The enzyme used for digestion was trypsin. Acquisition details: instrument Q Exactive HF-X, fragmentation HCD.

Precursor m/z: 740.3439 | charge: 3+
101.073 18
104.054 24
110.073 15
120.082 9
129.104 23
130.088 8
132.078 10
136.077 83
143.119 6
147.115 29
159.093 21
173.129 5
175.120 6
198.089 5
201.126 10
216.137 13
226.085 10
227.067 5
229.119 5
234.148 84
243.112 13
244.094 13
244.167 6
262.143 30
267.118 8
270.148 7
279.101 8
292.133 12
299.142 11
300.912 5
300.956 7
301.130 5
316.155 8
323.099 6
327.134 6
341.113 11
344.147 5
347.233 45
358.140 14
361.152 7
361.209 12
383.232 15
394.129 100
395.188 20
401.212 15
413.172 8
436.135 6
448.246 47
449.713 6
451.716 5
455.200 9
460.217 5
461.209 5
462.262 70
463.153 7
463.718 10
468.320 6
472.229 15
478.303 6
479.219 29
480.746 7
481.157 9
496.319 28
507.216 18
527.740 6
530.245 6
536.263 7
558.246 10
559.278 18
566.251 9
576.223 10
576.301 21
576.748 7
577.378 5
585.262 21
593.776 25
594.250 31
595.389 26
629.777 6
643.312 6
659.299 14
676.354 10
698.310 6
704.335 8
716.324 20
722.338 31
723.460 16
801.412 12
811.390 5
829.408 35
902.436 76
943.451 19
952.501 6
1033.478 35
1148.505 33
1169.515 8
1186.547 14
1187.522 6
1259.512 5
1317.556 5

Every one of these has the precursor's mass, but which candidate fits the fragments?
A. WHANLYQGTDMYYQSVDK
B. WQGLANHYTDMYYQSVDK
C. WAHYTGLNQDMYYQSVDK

C, peptide WAHYTGLNQDMYYQSVDK. How many b and y ions does each candidate match? 15 for A, 14 for B and 19 for C.

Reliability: very strong
Identified fragments:
imm(Q)	101.073
imm(M)	104.054
imm(H)	110.073
y(1)-H2O	129.104
y(1)-NH3	130.088
imm(Y)	136.077
y(1)	147.115
imm(W)	159.093
int NQ	243.112
int QD	244.094
y(2)	262.143
int YQ	292.133
int NQD	358.140
y(3)	361.209
b(3)	395.188
y(4)	448.246
y(7)^2	451.716
int YYQ	455.200
b(8)-NH3^2	463.718
b(8)^2	472.229
b(9)-NH3^2	527.740
b(9)^2	536.263
b(4)	558.246
y(5)-NH3	559.278
y(9)-NH3^2	566.251
y(5)	576.301
b(10)-NH3^2	585.262
b(10)^2	593.776
y(10)-H2O^2	629.777
b(5)	659.299
b(6)-H2O	698.310
b(6)	716.324
y(6)-NH3	722.338
a(7)	801.412
b(7)-H2O	811.390
b(7)	829.408
y(7)	902.436
b(8)	943.451
y(8)	1033.478
y(9)	1148.505
b(10)-NH3	1169.515
b(10)	1186.547